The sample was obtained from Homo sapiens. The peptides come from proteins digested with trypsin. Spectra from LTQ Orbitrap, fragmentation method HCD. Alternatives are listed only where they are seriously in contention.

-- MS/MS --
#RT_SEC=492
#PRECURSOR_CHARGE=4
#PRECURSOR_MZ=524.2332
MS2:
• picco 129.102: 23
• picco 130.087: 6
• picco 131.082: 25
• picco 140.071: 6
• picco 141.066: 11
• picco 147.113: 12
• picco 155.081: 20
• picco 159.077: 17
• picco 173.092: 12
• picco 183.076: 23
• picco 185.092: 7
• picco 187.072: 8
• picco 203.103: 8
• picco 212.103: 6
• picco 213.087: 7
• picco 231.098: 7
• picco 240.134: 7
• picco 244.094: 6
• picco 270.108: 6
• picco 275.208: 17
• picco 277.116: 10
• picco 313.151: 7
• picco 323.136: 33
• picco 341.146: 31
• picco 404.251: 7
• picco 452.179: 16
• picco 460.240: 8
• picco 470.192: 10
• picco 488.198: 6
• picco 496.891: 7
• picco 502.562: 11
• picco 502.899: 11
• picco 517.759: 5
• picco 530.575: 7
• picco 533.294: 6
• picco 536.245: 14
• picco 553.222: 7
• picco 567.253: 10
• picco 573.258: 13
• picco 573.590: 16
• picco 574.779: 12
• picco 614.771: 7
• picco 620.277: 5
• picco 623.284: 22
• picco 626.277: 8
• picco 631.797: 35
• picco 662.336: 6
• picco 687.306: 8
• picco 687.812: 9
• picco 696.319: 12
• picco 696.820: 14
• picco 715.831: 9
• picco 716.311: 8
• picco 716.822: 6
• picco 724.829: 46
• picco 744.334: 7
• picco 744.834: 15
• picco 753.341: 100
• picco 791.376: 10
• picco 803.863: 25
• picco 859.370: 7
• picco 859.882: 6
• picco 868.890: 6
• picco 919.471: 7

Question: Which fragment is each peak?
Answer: 147.113 y1 +K | 275.208 y2 +K | 404.251 y3 +E | 533.294 y4 +E | 662.336 y5 +E | 791.376 y6 +E | 919.471 y7 +K | 460.240 y7^2 | 517.759 y8^2 +D | 574.779 y9^2 +N | 631.797 y10^2 +N | 696.319 y11^2 +E | 724.829 y12^2 +G | 753.341 y13^2 +G | 502.562 y13^3 | 803.863 y14^2 +T | 536.245 y14^3 | 488.198 b5 | 129.102 y1-18 | 130.087 y1-17 | 623.284 y10-17^2 | 687.812 y11-17^2 | 715.831 y12-18^2 | 716.311 y12-17^2 | 744.334 y13-18^2 | 744.834 y13-17^2 | 183.076 b2-18 | 341.146 b4-18 | 470.192 b5-18 | 173.092 a2 | 131.082 int. GT-28 | 141.066 int. GT-18 | 159.077 int. GT | 187.072 int. GE | 203.103 int. TE-28 | 213.087 int. TE-18 | 231.098 int. TE | 244.094 int. EN | 502.899 y13^3 iso1 | 696.820 y11^2 iso1

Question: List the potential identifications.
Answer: EAGTETGGENNDKEEEEKK (99%)